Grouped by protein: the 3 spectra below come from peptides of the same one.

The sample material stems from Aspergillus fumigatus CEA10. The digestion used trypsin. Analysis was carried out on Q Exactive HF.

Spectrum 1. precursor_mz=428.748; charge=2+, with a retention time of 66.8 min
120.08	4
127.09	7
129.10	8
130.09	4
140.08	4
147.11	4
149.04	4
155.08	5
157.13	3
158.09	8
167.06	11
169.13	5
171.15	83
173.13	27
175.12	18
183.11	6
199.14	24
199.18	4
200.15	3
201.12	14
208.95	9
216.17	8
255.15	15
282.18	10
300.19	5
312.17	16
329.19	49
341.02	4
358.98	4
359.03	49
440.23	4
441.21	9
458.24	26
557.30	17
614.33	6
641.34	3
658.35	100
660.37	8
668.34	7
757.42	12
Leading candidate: VVTVEGPR
Chance of being right: 0.99
Ions assigned: 127.09 internal GP-CO; 155.08 internal GP; 158.09 y1-NH3; 171.15 a2; 173.13 internal VT-CO; 175.12 y1; 183.11 internal VT-H2O; 199.14 b2; 200.15 b2 isotope; 201.12 internal VT; 255.15 y2-NH3; 282.18 b3-H2O; 300.19 b3; 312.17 y3-NH3; 329.19 y3; 440.23 y4-H2O; 441.21 y4-NH3; 458.24 y4; 557.30 y5; 658.35 y6; 757.42 y7

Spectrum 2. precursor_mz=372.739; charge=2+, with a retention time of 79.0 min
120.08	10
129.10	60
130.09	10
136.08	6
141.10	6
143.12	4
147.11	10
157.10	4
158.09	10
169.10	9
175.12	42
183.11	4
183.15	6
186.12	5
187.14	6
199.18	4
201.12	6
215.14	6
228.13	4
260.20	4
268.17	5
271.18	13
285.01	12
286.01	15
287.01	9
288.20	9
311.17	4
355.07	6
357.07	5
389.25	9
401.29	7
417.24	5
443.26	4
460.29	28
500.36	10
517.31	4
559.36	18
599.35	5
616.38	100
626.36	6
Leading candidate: KGVATLR
Chance of being right: 0.99
Ions assigned: 129.10 internal GV-CO; 157.10 internal GV; 158.09 y1-NH3; 169.10 b2-NH3; 175.12 y1; 186.12 b2; 187.14 internal TL-CO; 215.14 internal TL; 228.13 internal GVA; 268.17 b3-NH3; 271.18 y2-NH3; 288.20 y2; 389.25 y3; 443.26 y4-NH3; 460.29 y4; 559.36 y5; 599.35 y6-NH3; 616.38 y6

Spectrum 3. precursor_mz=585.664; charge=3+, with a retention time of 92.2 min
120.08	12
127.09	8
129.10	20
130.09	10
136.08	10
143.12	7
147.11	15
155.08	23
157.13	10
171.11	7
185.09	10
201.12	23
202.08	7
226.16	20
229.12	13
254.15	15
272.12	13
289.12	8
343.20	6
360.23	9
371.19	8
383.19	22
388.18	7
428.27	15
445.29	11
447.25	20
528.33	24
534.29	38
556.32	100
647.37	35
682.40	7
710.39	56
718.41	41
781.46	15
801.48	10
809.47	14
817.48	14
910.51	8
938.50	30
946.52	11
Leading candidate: RVTAQPGVEVAISSNVK
Chance of being right: 0.99
Ions assigned: 127.09 internal PG-CO; 129.10 y1-H2O; 130.09 y1-NH3; 143.12 internal VA-CO; 147.11 y1; 155.08 internal PG; 171.11 internal VA; 201.12 internal VT; 202.08 internal SN; 229.12 internal VE; 254.15 internal PGV; 289.12 internal SSN; 343.20 y3-NH3; 360.23 y3; 383.19 internal PGVE; 388.18 internal SSNV; 428.27 b4; 447.25 y4; 528.33 a5; 534.29 y5; 556.32 b5; 647.37 y6; 682.40 a7; 710.39 b7; 718.41 y7; 781.46 a8; 809.47 b8; 817.48 y8; 910.51 a9; 938.50 b9; 946.52 y9

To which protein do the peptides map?
60S ribosomal protein L9B (RPL9B, A0A229WPU6).

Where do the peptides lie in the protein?
VVTVEGPR (89-96), KGVATLR (128-134), RVTAQPGVEVAISSNVK (192-208).

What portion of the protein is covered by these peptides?
Coverage 12% (32/257 residues).